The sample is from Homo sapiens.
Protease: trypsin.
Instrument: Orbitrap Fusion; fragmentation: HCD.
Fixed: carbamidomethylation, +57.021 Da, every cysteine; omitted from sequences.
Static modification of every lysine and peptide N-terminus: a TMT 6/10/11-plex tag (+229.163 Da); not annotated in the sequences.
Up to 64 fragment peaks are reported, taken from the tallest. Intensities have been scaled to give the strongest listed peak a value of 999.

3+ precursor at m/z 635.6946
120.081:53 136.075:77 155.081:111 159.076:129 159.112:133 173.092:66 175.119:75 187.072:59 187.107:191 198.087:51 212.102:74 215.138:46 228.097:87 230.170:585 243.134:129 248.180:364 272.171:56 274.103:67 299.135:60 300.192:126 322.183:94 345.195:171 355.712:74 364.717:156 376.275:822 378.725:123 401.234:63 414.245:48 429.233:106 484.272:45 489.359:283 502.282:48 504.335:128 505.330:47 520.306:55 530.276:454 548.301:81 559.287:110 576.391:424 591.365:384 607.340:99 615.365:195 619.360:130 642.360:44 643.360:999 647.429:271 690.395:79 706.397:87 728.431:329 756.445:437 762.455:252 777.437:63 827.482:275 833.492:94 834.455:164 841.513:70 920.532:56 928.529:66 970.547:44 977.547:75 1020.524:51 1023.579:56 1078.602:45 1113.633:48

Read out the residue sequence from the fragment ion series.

The precursor's neutral mass is 1904.062 Da, given m/z 635.6946 and charge 3+.

y ladder from the C-terminus, baseline water + proton = 19.018:
y1 376.275: +357.257 = K(+229.16)
y2 489.359: +113.084 = L/I
y3 576.391: +87.032 = S
y4 647.429: +71.038 = A
y5 762.455: +115.026 = D
y6 833.492: +71.037 = A
y7 920.532: +87.040 = S
y8 977.547: +57.015 = G
y9 1078.602: +101.055 = T
Remaining mass between the last y ion and MH+: 826.47 = unidentified residues

Reading from the N-terminal end, the b series starts at a proton (1.007):
b1 345.195: +344.188 = D with the terminal +229.16
b3 530.276: +185.081 = a gap that may be A + N, or G + Q (this step gives no order)
b4 643.360: +113.084 = L/I
b5 756.445: +113.085 = L/I
b6 827.482: +71.037 = A
b7 928.529: +101.047 = T

Sequence with mass gaps: D[gap 185.081]LLATGSADASLK. Mass does not tell L from I, so L stands for either.

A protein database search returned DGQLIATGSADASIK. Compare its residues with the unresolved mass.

- GQ: calculated 185.080, observed 185.081
Peptide mass: 1904.062 Da (calculated).

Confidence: secure, 99%
Ion assignments:
- internal-AT-H2O, 155.081
- internal-TG, 159.076
- internal-AT, 173.092
- internal-AD, 187.072
- cleaved tag, 230.170
- internal-SAD, 274.103
- b1, 345.195
- y1, 376.275
- y2, 489.359
- a3, 502.282
- b3, 530.276
- y3, 576.391
- a4, 615.365
- b4, 643.360
- y4, 647.429
- b5, 756.445
- y5, 762.455
- b6, 827.482
- y6, 833.492
- y7, 920.532
- b7, 928.529
- y8, 977.547
- y9, 1078.602